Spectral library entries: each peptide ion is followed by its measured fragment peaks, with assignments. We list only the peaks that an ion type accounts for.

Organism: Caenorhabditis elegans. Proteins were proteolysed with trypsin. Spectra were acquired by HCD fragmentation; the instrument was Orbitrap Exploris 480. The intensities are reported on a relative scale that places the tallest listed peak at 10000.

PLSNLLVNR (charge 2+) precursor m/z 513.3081
Masse 173.128, Int. 421 <internal LS-CO>
Masse 175.118, Int. 1670 <y1>
Masse 183.148, Int. 7368 <a2>
Masse 201.122, Int. 643 <internal LS>
Masse 202.082, Int. 373 <internal SN>
Masse 211.143, Int. 2603 <b2>
Masse 280.164, Int. 337 <b3-H2O>
Masse 289.162, Int. 474 <y2>
Masse 298.173, Int. 547 <b3>
Masse 315.165, Int. 333 <internal LSN>
Masse 388.228, Int. 942 <y3>
Masse 412.218, Int. 308 <b4>
Masse 428.247, Int. 307 <internal LSNL>
Masse 501.310, Int. 1970 <y4>
Masse 504.293, Int. 429 <precursor-H2O 2+>
Masse 504.799, Int. 665 <precursor-NH3 2+>
Masse 525.306, Int. 334 <b5>
Masse 614.396, Int. 947 <y5>
Masse 728.431, Int. 1602 <y6>
Masse 797.457, Int. 278 <y7-H2O>
Masse 798.452, Int. 493 <y7-NH3>
Masse 815.469, Int. 10000 <y7>
Masse 928.552, Int. 3276 <y8>
Confidence: almost certain

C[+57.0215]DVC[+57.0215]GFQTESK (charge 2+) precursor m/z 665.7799
Masse 120.080, Int. 1938 <imm F>
Masse 129.101, Int. 4909 <y1-H2O>
Masse 130.086, Int. 2430 <y1-NH3>
Masse 133.042, Int. 2947 <a1>
Masse 147.112, Int. 8383 <y1>
Masse 234.144, Int. 1953 <y2>
Masse 248.069, Int. 791 <a2>
Masse 276.063, Int. 10000 <b2>
Masse 347.136, Int. 1693 <a3>
Masse 375.131, Int. 4712 <b3>
Masse 464.232, Int. 1453 <y4>
Masse 577.246, Int. 1081 <y10-NH3 2+>
Masse 592.292, Int. 1128 <y5>
Masse 721.344, Int. 853 <y6-H2O>
Masse 739.360, Int. 1063 <y6>
Masse 796.379, Int. 4462 <y7>
Masse 956.408, Int. 5979 <y8>
Masse 1055.485, Int. 2444 <y9>
Masse 1153.470, Int. 689 <y10-NH3>
Masse 1154.464, Int. 760 <y10-NH3 iso1>
Masse 1170.504, Int. 1157 <y10>
Confidence: highly likely

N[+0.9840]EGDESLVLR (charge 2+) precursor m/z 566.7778
Masse 173.056, Int. 236 <internal GD>
Masse 173.128, Int. 256 <internal SL-CO>
Masse 175.118, Int. 1998 <y1>
Masse 201.122, Int. 313 <internal SL>
Masse 217.081, Int. 6753 <a2>
Masse 227.065, Int. 267 <b2-H2O>
Masse 228.050, Int. 448 <b2-NH3>
Masse 245.076, Int. 3826 <b2>
Masse 271.176, Int. 303 <y2-NH3>
Masse 284.088, Int. 431 <b3-H2O>
Masse 288.201, Int. 1300 <y2>
Masse 302.096, Int. 845 <b3>
Masse 387.269, Int. 1332 <y3>
Masse 399.113, Int. 296 <b4-H2O>
Masse 417.125, Int. 567 <b4>
Masse 500.353, Int. 1091 <y4>
Masse 557.775, Int. 394 <precursor-H2O 2+>
Masse 587.385, Int. 3347 <y5>
Masse 698.416, Int. 591 <y6-H2O>
Masse 716.427, Int. 3047 <y6>
Masse 831.453, Int. 1678 <y7>
Masse 870.470, Int. 360 <y8-H2O>
Masse 888.474, Int. 10000 <y8>
Masse 999.508, Int. 218 <y9-H2O>
Masse 1017.520, Int. 552 <y9>
Confidence: almost certain